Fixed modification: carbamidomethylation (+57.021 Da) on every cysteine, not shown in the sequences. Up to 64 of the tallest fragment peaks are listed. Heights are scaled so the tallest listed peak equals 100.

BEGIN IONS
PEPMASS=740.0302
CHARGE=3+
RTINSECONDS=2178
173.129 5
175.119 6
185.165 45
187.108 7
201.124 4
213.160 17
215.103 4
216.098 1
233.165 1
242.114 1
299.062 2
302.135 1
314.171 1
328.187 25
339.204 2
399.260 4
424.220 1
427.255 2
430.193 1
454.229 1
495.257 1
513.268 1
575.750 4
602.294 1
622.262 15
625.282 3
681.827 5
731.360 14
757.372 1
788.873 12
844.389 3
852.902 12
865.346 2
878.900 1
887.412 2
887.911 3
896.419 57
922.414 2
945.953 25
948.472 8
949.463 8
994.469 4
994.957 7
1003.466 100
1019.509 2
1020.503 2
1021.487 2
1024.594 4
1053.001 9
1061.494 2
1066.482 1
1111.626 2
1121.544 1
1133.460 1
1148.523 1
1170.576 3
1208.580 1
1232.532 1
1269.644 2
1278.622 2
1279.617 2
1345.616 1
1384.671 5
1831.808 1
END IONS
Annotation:
  175.119 y1
  622.262 y5
  865.346 y7
  575.750 y9++
  625.282 y10++
  681.827 y11++
  731.360 y12++
  788.873 y13++
  852.902 y14++
  896.419 y15++
  945.953 y16++
  1003.466 y17++
  1053.001 y18++
  213.160 b2
  328.187 b3
  427.255 b4
  757.372 b7
  1133.460 y9-NH3
  1232.532 y10-NH3
  1345.616 y11-NH3
  844.389 y14-NH3++
  887.412 y15-H2O++
  887.911 y15-NH3++
  994.469 y17-H2O++
  994.957 y17-NH3++
  185.165 a2
  399.260 a4
  187.108 int(VS)
  215.103 int(VD)
  216.098 int(SQ)
  302.135 int(DVS)
  314.171 int(VDV)
  430.193 int(DVSQ)
Proposed peptide: LVDVSQDVIVREQDCGTER
ID confidence: 99%
PTMs: only the fixed ones; Mass error: -0.4 ppm; Explained intensity: 84%; Bonds covered: 13 of 18; Protein match: DNA-directed RNA polymerase subunit beta' (rpoC2, P73334); Residues: 200-218; Protein's organism: Synechocystis sp.; Neutral mass: 2217.069 Da

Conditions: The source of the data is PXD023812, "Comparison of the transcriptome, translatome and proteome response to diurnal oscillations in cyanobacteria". Sampled organism(s): Synechocystis sp. PCC 6803 substr. GT-I. Sample details: strain: PCC 6803 substrain GT-I; material: cells; medium: BG-11; setting: turbidostat photobioreactor, artificial day-night light regime, 7% CO2. Proteolysis was carried out with trypsin. Peptides were fragmented with HCD and the spectra were recorded on Q Exactive HF.